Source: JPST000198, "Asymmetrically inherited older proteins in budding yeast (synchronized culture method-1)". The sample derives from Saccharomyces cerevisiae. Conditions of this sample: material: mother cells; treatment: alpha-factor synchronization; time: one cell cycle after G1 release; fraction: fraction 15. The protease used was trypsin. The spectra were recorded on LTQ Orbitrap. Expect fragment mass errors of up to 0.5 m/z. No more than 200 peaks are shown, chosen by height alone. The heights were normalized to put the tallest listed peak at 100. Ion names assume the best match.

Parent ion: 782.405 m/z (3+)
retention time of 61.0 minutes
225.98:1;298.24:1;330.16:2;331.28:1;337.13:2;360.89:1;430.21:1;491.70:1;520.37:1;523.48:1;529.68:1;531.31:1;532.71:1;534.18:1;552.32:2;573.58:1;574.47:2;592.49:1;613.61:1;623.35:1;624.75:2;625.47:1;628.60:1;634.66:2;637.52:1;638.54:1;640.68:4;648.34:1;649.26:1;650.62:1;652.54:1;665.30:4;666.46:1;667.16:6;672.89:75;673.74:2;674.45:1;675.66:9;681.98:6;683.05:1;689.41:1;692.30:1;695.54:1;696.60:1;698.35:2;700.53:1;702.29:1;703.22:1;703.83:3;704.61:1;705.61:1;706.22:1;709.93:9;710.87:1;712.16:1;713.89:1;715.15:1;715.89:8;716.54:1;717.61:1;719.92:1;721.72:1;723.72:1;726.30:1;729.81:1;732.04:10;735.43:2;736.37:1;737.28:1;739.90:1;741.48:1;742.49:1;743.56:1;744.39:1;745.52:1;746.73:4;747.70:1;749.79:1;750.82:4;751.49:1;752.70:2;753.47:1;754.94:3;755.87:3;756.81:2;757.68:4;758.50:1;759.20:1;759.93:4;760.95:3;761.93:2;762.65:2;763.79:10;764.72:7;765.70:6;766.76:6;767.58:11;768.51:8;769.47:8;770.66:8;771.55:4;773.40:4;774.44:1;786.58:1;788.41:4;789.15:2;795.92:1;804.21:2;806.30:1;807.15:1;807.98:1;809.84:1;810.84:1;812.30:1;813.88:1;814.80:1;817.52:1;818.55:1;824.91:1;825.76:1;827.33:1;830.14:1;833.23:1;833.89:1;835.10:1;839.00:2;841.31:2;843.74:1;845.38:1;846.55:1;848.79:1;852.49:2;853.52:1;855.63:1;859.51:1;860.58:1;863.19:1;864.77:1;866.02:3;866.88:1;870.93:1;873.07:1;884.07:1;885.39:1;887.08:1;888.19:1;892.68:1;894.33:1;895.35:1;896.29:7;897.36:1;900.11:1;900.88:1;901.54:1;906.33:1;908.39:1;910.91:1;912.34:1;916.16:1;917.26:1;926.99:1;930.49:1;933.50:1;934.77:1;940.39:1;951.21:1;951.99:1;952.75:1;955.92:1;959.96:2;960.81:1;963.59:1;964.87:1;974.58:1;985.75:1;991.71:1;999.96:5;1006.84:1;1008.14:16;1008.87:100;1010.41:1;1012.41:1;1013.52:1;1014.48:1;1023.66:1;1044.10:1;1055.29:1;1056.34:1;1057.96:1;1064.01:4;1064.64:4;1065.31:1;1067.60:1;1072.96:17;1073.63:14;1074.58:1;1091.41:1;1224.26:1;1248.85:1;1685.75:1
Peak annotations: [(337.13, "y3+ +SPK[+6.0201]"), (675.66, "y13++"), (732.04, "y14++ +I"), (788.41, "y15++ +I"), (852.49, "y16++ +Q"), (896.29, "y17++ +S"), (640.68, "y18+++ +Q"), (1008.87, "y19++ +P"), (672.89, "y19+++"), (1072.96, "y20++ +E"), (715.89, "y20+++"), (1064.01, "y20-H2O++"), (709.93, "y20-H2O+++")]
Leading candidate: SIEPQSQIITTSSNHSNALSPK[+6.0201] (prob. 0.99)
Elemental formula: C92[13C]6H163N29O37
Share of listed intensity explained: 47%
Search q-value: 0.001
Protein match: Mediator of replication checkpoint protein 1 (MRC1, P25588)
Protein's organism: Saccharomyces cerevisiae